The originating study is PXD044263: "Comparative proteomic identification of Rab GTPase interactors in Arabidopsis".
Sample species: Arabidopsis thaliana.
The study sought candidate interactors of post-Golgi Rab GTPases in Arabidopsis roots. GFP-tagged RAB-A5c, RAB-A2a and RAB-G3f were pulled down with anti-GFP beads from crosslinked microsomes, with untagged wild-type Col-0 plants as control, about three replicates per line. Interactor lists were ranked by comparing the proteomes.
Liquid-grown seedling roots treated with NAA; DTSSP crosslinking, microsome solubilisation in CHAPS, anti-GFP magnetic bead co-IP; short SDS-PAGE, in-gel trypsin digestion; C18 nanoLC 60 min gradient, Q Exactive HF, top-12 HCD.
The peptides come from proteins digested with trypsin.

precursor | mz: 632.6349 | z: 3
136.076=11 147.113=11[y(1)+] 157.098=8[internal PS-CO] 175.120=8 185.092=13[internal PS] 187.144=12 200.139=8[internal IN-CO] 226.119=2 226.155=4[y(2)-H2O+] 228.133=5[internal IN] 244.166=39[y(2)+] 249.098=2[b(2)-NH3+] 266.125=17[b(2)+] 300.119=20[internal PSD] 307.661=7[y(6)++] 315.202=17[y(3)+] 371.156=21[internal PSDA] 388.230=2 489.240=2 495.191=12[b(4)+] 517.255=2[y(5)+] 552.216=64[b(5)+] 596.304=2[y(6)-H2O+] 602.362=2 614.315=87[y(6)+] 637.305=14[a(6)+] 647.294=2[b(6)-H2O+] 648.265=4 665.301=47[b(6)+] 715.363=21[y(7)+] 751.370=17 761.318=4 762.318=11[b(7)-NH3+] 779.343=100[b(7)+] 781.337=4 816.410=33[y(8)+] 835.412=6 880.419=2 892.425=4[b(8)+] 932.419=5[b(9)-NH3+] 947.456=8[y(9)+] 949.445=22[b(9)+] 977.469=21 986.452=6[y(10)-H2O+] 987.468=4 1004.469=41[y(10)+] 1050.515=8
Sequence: HQNDGINIGMTTPSDAPK
Est. probability: 0.99
Next best: none
PTMs: none; Molecular formula: C78H126N24O29S; Calculated monoisotopic mass: 1894.8843 Da; Error: -0.8 ppm; Intensity explained: 86%